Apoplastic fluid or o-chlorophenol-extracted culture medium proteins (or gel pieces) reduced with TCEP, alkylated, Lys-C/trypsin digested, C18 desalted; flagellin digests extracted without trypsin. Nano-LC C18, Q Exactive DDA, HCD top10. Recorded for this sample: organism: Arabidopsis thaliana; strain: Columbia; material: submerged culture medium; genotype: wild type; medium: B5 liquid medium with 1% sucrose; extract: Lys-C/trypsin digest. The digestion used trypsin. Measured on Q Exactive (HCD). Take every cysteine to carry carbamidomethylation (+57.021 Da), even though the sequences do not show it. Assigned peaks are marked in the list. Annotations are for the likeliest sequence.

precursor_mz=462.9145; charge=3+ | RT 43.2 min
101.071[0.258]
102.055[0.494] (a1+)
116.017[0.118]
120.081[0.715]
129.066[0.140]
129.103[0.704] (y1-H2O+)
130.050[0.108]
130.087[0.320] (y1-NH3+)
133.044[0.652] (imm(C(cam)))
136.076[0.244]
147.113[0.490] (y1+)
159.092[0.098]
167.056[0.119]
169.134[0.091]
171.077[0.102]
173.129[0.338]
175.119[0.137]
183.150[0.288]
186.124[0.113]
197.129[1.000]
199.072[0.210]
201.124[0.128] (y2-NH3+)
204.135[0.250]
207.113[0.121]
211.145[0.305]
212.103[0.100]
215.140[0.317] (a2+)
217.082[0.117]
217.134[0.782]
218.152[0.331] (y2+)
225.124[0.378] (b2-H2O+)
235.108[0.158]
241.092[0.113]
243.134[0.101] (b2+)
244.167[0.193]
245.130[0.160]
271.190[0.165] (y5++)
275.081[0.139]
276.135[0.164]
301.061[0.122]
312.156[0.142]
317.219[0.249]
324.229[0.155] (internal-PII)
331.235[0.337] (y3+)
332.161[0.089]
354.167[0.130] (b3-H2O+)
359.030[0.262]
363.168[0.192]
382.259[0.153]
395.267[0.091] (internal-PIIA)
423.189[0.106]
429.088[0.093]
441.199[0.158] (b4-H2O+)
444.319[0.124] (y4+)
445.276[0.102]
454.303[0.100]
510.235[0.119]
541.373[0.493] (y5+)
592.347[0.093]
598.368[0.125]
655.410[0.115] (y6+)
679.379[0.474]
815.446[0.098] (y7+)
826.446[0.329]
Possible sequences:
* ELESICNPIIAK, probability 99%
PTMs: only the fixed ones | Chemical formula: C60H103N15O20S | Monoisotopic mass: 1385.7225 Da | Mass error: -0.6 ppm | Explained intensity: 38% | Backbone bonds with an ion: 8 of 11 | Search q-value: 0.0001 | Order taken from the database: E1-L2, E3-I5